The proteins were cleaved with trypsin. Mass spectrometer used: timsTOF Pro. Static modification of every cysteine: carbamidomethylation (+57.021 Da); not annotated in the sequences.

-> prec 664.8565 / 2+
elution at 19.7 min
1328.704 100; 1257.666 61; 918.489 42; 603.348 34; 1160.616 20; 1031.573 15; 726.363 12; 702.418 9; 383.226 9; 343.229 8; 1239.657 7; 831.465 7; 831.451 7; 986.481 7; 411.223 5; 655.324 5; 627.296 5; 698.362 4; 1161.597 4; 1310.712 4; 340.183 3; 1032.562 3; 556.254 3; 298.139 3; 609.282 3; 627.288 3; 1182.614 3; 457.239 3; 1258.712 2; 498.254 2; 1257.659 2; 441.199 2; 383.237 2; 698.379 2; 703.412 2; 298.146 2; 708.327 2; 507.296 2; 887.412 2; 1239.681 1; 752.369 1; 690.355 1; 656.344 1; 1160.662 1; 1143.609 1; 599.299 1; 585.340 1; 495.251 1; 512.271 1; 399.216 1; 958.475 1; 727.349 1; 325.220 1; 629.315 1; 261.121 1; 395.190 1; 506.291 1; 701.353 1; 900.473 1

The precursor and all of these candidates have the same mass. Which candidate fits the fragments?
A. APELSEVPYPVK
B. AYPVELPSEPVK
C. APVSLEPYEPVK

Best fit: A
Ion types: b and y; matched: 15 for A, 4 for B and 5 for C.

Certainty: 99%
Fragment ions:
int. PY 261.121
b3 298.139
y3-H2O 325.220
int. PEL 340.183
y3 343.229
a4 383.226
b4 411.223
b5 498.254
y4 506.291
a6 599.299
y5 603.348
b6-H2O 609.282
b6 627.296
int. PELSEV 655.324
precursor-NH3 2+ 656.344
y6 702.418
b7 726.363
y7 831.465
y8-H2O 900.473
y8 918.489
b9 986.481
y9 1031.573
y10 1160.616
y11-H2O 1239.657
y11 1257.666
precursor 1328.704